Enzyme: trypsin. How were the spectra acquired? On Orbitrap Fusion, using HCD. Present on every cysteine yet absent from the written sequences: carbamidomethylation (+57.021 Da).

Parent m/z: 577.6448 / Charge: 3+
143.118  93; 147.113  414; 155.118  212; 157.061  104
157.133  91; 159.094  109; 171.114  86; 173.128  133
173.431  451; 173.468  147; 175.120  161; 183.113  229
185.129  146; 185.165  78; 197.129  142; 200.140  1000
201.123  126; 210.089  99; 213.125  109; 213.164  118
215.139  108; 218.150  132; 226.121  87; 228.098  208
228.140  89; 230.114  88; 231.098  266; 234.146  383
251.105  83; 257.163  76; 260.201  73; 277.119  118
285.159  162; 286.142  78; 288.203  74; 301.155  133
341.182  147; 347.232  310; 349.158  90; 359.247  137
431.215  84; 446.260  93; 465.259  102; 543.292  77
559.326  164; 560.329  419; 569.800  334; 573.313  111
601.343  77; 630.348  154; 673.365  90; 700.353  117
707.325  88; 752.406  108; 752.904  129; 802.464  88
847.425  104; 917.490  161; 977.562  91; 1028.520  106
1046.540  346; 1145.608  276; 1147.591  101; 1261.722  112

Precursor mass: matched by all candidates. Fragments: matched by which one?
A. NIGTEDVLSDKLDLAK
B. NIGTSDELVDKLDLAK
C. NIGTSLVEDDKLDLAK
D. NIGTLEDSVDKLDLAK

C, namely NIGTSLVEDDKLDLAK. How many b and y ions match? 7 for A, 7 for B, 11 for C and 7 for D.

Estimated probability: 99%
Assigned peaks:
- y(1), 147.113
- a(2), 200.140
- y(2)-NH3, 201.123
- y(2), 218.150
- a(3), 257.163
- b(3), 285.159
- y(4), 446.260
- y(10)^2, 573.313
- y(12)^2, 673.365
- y(14)^2, 752.406
- y(14)^2 M+1, 752.904
- y(7), 802.464
- y(8), 917.490
- y(9)-H2O, 1028.520
- y(9), 1046.540
- y(10), 1145.608